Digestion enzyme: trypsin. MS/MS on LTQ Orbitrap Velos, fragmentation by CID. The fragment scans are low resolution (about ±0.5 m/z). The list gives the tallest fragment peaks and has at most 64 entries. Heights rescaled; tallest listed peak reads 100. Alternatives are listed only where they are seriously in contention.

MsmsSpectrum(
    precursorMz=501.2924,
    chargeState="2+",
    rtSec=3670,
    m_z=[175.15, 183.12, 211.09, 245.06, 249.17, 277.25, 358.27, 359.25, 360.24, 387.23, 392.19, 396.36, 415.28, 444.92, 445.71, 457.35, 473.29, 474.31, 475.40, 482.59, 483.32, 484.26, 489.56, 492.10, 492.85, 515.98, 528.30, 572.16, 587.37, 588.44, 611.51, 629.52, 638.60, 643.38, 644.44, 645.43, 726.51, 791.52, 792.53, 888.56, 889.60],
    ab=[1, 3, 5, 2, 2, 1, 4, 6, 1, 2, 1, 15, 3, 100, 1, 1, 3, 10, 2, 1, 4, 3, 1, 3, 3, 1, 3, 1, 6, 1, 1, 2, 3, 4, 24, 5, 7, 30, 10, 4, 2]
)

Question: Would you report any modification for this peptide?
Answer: Nope.

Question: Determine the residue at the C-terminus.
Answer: R, arginine.

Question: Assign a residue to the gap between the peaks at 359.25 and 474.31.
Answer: The gap equals 115.06 and corresponds to aspartate (D), which has a residue mass of 115.03.

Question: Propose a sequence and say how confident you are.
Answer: LPFGIDALR 0.99

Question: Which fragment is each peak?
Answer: y1 175.15, a2 183.12, b2 211.09, b3 358.27, y3 359.25, y3 13C 360.24, y7(2+) 396.36, b4 415.28, y8(2+) 444.92, y4 474.31, y4 13C 475.40, b5 528.30, y5 587.37, y5 13C 588.44, b6 643.38, y6 644.44, y6 13C 645.43, y7 791.52, y7 13C 792.53, y8 888.56, y8 13C 889.60

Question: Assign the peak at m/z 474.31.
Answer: m/z 474.31 is y4: the last 4 residues (DALR), charge 1+.

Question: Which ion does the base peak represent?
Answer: m/z 444.92 = y8(2+); the last 8 residues (PFGIDALR), charge 2+.